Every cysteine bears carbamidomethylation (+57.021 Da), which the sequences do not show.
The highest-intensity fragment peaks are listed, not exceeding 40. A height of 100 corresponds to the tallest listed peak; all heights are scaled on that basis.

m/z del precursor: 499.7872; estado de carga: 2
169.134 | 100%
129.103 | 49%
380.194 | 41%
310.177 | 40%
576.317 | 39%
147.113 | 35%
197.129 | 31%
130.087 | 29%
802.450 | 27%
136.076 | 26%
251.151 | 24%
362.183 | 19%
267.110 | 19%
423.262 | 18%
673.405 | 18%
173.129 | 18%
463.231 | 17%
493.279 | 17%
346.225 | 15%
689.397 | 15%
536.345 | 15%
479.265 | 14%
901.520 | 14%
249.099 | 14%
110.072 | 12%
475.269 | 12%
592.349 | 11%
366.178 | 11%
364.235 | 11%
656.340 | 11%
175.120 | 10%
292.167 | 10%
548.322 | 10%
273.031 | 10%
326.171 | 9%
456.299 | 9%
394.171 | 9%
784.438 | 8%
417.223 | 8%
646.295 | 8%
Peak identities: 147.113 = y1, 310.177 = y2, 423.262 = y3, 536.345 = y4, 673.405 = y5, 802.450 = y6, 901.520 = y7, 197.129 = b2, 326.171 = b3, 463.231 = b4, 576.317 = b5, 689.397 = b6, 129.103 = y1-H2O, 130.087 = y1-NH3, 292.167 = y2-H2O, 169.134 = a2, 548.322 = a5, 251.151 = HL internal, 267.110 = Q[+0.9840]H internal, 364.235 = HLI internal, 366.178 = VQ[+0.9840]H internal, 380.194 = Q[+0.9840]HL internal, 479.265 = VQ[+0.9840]HL internal, 493.279 = Q[+0.9840]HLI internal, 110.072 = imm. H, 136.076 = imm. Y
Candidate: PVQ[+0.9840]HLIYK - 99%
Monoisotopic mass: 997.5597 Da | Precursor mass error: +0.2 ppm | Intensity explained: 80% | Taxon: Homo sapiens | Observed mass: 997.560 Da | Order not shown by the fragments: none

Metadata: Organism(s): Homo sapiens. The peptides come from proteins digested with trypsin. Method used for fragmentation: HCD.